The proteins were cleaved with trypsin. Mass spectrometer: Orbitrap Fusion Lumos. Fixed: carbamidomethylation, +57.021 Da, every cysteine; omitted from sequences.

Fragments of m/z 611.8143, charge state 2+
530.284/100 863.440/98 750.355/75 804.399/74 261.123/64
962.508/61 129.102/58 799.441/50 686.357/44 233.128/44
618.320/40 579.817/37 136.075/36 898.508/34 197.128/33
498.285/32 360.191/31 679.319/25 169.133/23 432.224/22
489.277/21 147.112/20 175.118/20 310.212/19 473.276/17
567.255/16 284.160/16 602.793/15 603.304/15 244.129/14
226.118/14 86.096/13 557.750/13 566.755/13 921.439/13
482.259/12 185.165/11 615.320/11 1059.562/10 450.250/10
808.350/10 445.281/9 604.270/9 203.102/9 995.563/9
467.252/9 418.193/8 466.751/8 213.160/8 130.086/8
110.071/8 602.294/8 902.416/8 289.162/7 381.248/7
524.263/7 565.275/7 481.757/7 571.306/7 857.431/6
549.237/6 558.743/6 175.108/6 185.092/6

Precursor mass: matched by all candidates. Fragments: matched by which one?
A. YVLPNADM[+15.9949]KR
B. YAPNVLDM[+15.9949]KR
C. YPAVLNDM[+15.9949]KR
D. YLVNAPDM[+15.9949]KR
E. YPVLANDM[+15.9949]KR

Candidate E: YPVLANDM[+15.9949]KR.

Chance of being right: 99%
Fragment ions: 86.096 [Imm-L/I], 136.075 [Imm-Y], 169.133 [PV-CO internal], 175.118 [y1], 185.165 [VL-CO internal], 197.128 [PV internal], 213.160 [VL internal], 233.128 [a2], 261.123 [b2], 310.212 [PVL internal], 360.191 [b3], 381.248 [PVLA internal], 432.224 [y7++], 445.281 [a4], 450.250 [y3], 473.276 [b4], 481.757 [y8++], 498.285 [y9-CH4SO++], 530.284 [y9++], 565.275 [y4], 579.817 [parent-CH4SO++], 603.304 [parent-NH3++], 615.320 [y5-CH4SO], 679.319 [y5], 686.357 [y6-CH4SO], 750.355 [y6], 799.441 [y7-CH4SO], 863.440 [y7], 898.508 [y8-CH4SO], 962.508 [y8], 995.563 [y9-CH4SO], 1059.562 [y9]